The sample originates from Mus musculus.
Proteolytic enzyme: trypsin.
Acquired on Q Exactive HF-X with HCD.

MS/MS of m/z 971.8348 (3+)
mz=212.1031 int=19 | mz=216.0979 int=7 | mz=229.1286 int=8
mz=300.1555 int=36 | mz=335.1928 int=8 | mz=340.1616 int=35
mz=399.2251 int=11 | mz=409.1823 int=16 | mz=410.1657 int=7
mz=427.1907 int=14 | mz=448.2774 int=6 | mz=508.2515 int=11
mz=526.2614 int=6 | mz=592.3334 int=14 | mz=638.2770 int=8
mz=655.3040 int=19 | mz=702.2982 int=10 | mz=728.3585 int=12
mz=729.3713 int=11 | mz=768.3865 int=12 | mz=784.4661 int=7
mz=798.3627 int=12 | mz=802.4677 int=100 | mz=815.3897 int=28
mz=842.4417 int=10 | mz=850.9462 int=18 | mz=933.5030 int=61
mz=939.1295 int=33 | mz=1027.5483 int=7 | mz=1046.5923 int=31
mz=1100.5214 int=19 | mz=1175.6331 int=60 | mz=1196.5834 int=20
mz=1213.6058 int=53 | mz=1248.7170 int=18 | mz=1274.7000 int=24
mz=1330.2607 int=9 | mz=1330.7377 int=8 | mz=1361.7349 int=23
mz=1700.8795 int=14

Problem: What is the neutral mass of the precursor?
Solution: Result 2912.483 Da; calc: (m/z − 1.00728) × 3.

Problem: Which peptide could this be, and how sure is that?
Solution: DALVSKDQNELPNQSVEIMPLGSLTSK
Probability: 99%

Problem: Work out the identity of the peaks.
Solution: 335.1928: y3; 448.2774: y4; 592.3334: y6; 802.4677: y8; 933.5030: y9; 1046.5923: y10; 1175.6331: y11; 1274.7000: y12; 1361.7349: y13; 1700.8795: y16; 850.9462: y16++; 300.1555: b3; 399.2251: b4; 729.3713: b7; 1100.5214: b10; 1213.6058: b11; 842.4417: y16-NH3++; 1196.5834: b11-NH3; 212.1031: internal PN; 216.0979: internal QS; 340.1616: internal PNQ; 427.1907: internal PNQS; 526.2614: internal PNQSV; 655.3040: internal PNQSVE

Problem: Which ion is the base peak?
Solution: The peak at m/z 802.4677 is assigned to y8, which represents the last 8 residues (PLGSLTSK), charge 1+.